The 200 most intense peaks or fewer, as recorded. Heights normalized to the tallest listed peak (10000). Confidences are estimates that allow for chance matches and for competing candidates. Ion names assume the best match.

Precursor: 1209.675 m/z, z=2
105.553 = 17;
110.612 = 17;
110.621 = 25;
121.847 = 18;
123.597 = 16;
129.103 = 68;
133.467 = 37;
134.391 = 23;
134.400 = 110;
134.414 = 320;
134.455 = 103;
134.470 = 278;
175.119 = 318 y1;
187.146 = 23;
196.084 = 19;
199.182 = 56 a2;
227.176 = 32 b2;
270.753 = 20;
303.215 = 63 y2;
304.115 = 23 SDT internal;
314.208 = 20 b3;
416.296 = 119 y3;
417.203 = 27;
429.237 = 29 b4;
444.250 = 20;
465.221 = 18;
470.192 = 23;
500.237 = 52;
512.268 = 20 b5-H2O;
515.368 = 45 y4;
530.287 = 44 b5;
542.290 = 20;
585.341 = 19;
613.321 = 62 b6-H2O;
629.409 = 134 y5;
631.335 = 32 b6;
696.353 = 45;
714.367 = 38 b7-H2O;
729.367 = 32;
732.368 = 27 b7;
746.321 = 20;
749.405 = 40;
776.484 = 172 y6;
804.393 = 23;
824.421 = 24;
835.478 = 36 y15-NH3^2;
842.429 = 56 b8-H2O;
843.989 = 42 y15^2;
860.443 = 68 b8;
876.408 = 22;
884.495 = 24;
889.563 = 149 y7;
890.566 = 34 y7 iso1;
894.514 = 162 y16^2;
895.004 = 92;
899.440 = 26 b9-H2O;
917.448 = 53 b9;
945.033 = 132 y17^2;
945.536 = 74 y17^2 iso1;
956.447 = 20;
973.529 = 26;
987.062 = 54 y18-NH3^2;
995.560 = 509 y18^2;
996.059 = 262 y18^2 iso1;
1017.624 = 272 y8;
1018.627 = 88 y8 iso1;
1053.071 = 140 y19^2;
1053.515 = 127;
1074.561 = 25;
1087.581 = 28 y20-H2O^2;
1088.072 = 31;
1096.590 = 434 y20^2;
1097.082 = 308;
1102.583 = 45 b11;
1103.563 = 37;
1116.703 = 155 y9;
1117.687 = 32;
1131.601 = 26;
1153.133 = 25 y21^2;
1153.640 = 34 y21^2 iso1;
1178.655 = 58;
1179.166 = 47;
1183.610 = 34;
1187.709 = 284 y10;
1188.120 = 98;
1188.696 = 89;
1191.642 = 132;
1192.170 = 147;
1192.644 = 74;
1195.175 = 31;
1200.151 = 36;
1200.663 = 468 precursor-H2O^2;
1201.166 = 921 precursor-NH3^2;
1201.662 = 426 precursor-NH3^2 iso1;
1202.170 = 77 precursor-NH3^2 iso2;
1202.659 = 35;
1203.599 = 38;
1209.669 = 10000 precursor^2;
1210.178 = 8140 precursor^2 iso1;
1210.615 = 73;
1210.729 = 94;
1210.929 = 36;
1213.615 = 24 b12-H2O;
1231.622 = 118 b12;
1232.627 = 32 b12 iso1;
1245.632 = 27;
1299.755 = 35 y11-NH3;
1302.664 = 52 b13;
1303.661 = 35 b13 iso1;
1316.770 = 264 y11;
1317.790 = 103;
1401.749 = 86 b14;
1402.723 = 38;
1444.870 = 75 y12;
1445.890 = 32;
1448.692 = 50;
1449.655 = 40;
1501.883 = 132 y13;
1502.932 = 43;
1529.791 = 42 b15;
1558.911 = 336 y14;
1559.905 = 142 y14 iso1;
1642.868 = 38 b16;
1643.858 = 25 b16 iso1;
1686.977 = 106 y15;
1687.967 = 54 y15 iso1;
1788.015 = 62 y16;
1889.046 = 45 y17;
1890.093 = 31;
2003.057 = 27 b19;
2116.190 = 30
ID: LISDTTTQGGKEAVQLFNVLKR
Assignment confidence: 99%
Runners-up: none
Mods: none
Share of listed intensity explained: 88%
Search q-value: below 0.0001
From protein: Small ribosomal subunit protein uS4 (rps4, Q6LXN0)
Location: 58-79
Order not fixed by the main ion series: none

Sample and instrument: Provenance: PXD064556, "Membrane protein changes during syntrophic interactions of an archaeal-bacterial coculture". Species in the dataset: Nitratidesulfovibrio vulgaris str. Hildenborough and Methanococcus maripaludis S2. The sample: treatment: monoculture; material: whole cells; medium: CCMA medium, anaerobic, 37 °C; time: stationary phase. Protease: trypsin. Which instrument and fragmentation? Orbitrap Exploris 480 and HCD.